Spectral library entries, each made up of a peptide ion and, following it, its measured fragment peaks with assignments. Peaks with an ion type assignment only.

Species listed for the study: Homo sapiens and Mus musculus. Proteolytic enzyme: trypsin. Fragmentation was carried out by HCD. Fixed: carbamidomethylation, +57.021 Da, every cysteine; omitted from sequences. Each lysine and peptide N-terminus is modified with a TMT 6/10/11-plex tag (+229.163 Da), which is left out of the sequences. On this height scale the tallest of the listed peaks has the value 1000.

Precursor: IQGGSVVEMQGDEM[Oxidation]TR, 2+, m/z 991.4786
| 158.092 | 52 | "y1-NH3"
| 175.119 | 250 | "y1"
| 230.170 | 1000 | "whole tag"
| 259.140 | 167 | "y2-NH3"
| 276.166 | 100 | "y2"
| 315.259 | 467 | "a1"
| 343.254 | 452 | "b1"
| 359.204 | 123 | "y3-CH4SO"
| 443.319 | 61 | "a2"
| 471.313 | 305 | "b2"
| 488.246 | 490 | "y4-CH4SO"
| 528.334 | 82 | "b3"
| 552.243 | 63 | "y4"
| 585.354 | 87 | "b4"
| 644.394 | 90 | "a5"
| 660.293 | 57 | "y6-CH4SO"
| 672.387 | 194 | "b5"
| 743.458 | 86 | "a6"
| 771.455 | 218 | "b6"
| 870.523 | 185 | "b7"
| 919.389 | 110 | "y8-CH4SO"
| 959.482 | 117 | "precursor-CH4SO^2+"
| 982.971 | 41 | "precursor-NH3^2+"
| 999.562 | 188 | "b8"
| 1048.435 | 62 | "y9-CH4SO"
| 1049.438 | 69 | "y9-CH4SO isotope"
| 1130.602 | 64 | "b9"
| 1131.607 | 87 | "b9 isotope"
| 1147.499 | 52 | "y10-CH4SO"
| 1447.646 | 67 | "y14-CH4SO"
| 1575.698 | 67 | "y15-CH4SO"
Confidence in the match: 0.98

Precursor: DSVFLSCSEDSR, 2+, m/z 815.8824
| 112.087 | 20 | "imm(R-NH3)"
| 158.092 | 70 | "y1-NH3"
| 175.119 | 127 | "y1"
| 230.170 | 254 | "whole tag"
| 244.140 | 27 | "y2-H2O"
| 245.124 | 67 | "y2-NH3"
| 248.069 | 47 | "int(SC)"
| 262.151 | 1000 | "y2"
| 345.197 | 208 | "b1"
| 360.151 | 33 | "y3-NH3"
| 377.178 | 68 | "y3"
| 404.234 | 80 | "a2"
| 414.220 | 20 | "b2-H2O"
| 432.229 | 250 | "b2"
| 503.302 | 138 | "a3"
| 513.287 | 34 | "b3-H2O"
| 531.297 | 246 | "b3"
| 593.249 | 32 | "y5"
| 650.374 | 58 | "a4"
| 678.365 | 364 | "b4"
| 753.277 | 29 | "y6"
| 763.450 | 33 | "a5"
| 791.449 | 182 | "b5"
| 806.881 | 70 | "precursor-H2O^2+"
| 840.316 | 66 | "y7"
| 860.467 | 48 | "b6-H2O"
| 878.480 | 100 | "b6"
| 953.401 | 56 | "y8"
| 1038.505 | 28 | "b7"
| 1100.465 | 105 | "y9"
| 1125.544 | 22 | "b8"
| 1199.537 | 36 | "y10"
| 1226.585 | 20 | "a9"
| 1254.580 | 27 | "b9"
| 1268.546 | 23 | "y11-H2O"
| 1286.563 | 185 | "y11"
| 1369.611 | 135 | "b10"
Confidence in the match: 0.99

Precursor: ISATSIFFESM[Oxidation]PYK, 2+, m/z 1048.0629
| 120.081 | 55 | "imm(F)"
| 230.170 | 1000 | "whole tag"
| 315.260 | 240 | "a1"
| 343.255 | 295 | "b1"
| 376.276 | 414 | "y1"
| 402.291 | 35 | "a2"
| 430.287 | 231 | "b2"
| 473.330 | 83 | "a3"
| 501.324 | 190 | "b3"
| 539.335 | 33 | "y2"
| 602.372 | 185 | "b4"
| 636.393 | 518 | "y3"
| 661.411 | 44 | "a5"
| 671.394 | 101 | "b5-H2O"
| 689.404 | 341 | "b5"
| 719.432 | 172 | "y4-CH4SO"
| 774.495 | 80 | "a6"
| 784.479 | 66 | "b6-H2O"
| 802.490 | 201 | "b6"
| 806.462 | 135 | "y5-CH4SO"
| 921.562 | 35 | "a7"
| 935.506 | 54 | "y6-CH4SO"
| 936.507 | 57 | "y6-CH4SO isotope"
| 949.555 | 165 | "b7"
| 1068.632 | 44 | "a8"
| 1082.581 | 69 | "y7-CH4SO"
| 1096.622 | 85 | "b8"
| 1097.633 | 97 | "b8 isotope"
| 1225.674 | 76 | "b9"
| 1226.668 | 98 | "b9 isotope"
| 1229.640 | 70 | "y8-CH4SO"
| 1312.704 | 69 | "b10"
| 1313.705 | 99 | "b10 isotope"
Confidence in the match: 0.99

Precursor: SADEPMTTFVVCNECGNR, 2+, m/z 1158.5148
| 112.087 | 30 | "imm(R-NH3)"
| 158.092 | 29 | "y1-NH3"
| 175.118 | 118 | "y1"
| 230.169 | 417 | "whole tag"
| 289.207 | 101 | "a1"
| 317.201 | 212 | "b1"
| 346.182 | 52 | "y3"
| 360.245 | 96 | "a2"
| 388.239 | 117 | "b2"
| 404.121 | 55 | "int(CNE)"
| 489.184 | 71 | "y4-NH3"
| 503.265 | 1000 | "b3"
| 506.212 | 156 | "y4"
| 604.314 | 180 | "a4"
| 632.307 | 401 | "b4"
| 729.354 | 58 | "b5"
| 732.273 | 55 | "y6-NH3"
| 860.400 | 76 | "b6"
| 909.325 | 61 | "y7"
| 1008.393 | 55 | "y8"
| 1009.395 | 58 | "y8 isotope"
| 1107.466 | 67 | "y9"
| 1150.002 | 38 | "precursor-NH3^2+"
| 1150.497 | 63 | "precursor-NH3^2+ isotope"
| 1191.539 | 40 | "b9-H2O"
| 1209.556 | 58 | "b9"
| 1210.562 | 77 | "b9 isotope"
| 1254.537 | 58 | "y10"
| 1308.623 | 52 | "b10"
| 1355.575 | 53 | "y11"
| 1356.586 | 80 | "y11 isotope"
| 1456.617 | 52 | "y12"
| 1457.633 | 61 | "y12 isotope"
| 1684.703 | 107 | "y14"
| 1796.752 | 51 | "y15-NH3"
Confidence in the match: 0.99

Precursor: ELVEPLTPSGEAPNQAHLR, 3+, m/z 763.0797
| 110.071 | 97 | "imm(H)"
| 157.096 | 51 | "int(PS-CO)"
| 175.118 | 73 | "y1"
| 183.148 | 92 | "int(PL-CO)"
| 185.091 | 64 | "int(PS)"
| 201.086 | 36 | "int(EA)"
| 211.143 | 76 | "int(PL)"
| 212.102 | 31 | "int(PN)"
| 224.102 | 58 | "int(PSG-H2O)"
| 230.169 | 109 | "whole tag"
| 242.113 | 34 | "int(PSG)"
| 274.103 | 31 | "int(SGE)"
| 288.202 | 45 | "y2"
| 294.180 | 36 | "int(PLT-H2O)"
| 312.191 | 62 | "int(PLT)"
| 331.216 | 27 | "a1"
| 340.160 | 29 | "int(PNQ)"
| 343.161 | 65 | "int(TPSG)"
| 359.213 | 158 | "b1"
| 371.156 | 101 | "int(PSGE)"
| 418.228 | 62 | "y7^2+"
| 425.260 | 59 | "y3"
| 442.194 | 39 | "int(PSGEA)"
| 444.301 | 58 | "a2"
| 453.749 | 28 | "y8^2+"
| 472.297 | 269 | "b2"
| 496.297 | 49 | "y4"
| 543.371 | 44 | "a3"
| 571.365 | 403 | "b3"
| 624.355 | 45 | "y5"
| 638.823 | 36 | "y12^2+"
| 672.415 | 94 | "a4"
| 700.408 | 1000 | "b4"
| 738.401 | 58 | "y6"
| 797.461 | 100 | "b5"
| 818.431 | 40 | "y7-NH3"
| 835.453 | 442 | "y7"
| 882.550 | 63 | "a6"
| 906.490 | 172 | "y8"
| 910.545 | 152 | "b6"
| 983.598 | 24 | "a7"
| 993.579 | 52 | "b7-H2O"
| 1011.593 | 77 | "b7"
| 1035.530 | 36 | "y9"
| 1092.556 | 94 | "y10"
| 1093.556 | 94 | "y10 isotope"
| 1179.587 | 144 | "y11"
| 1259.620 | 42 | "y12-NH3"
| 1276.639 | 284 | "y12"
| 1277.640 | 308 | "y12 isotope"
Confidence in the match: 0.99

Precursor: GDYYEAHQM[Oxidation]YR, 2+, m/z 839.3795
| 110.071 | 133 | "imm(H)"
| 158.092 | 56 | "y1-NH3"
| 175.118 | 192 | "y1"
| 230.169 | 336 | "whole tag"
| 402.218 | 300 | "b2"
| 533.247 | 80 | "b7^2+"
| 565.280 | 120 | "b3"
| 597.278 | 92 | "b8^2+"
| 728.344 | 120 | "b4"
| 757.366 | 169 | "y6-CH4SO"
| 807.378 | 1000 | "precursor-CH4SO^2+"
| 857.382 | 270 | "b5"
| 928.421 | 310 | "b6"
| 1065.476 | 95 | "b7"
| 1212.538 | 204 | "y9-CH4SO"
Confidence in the match: 0.99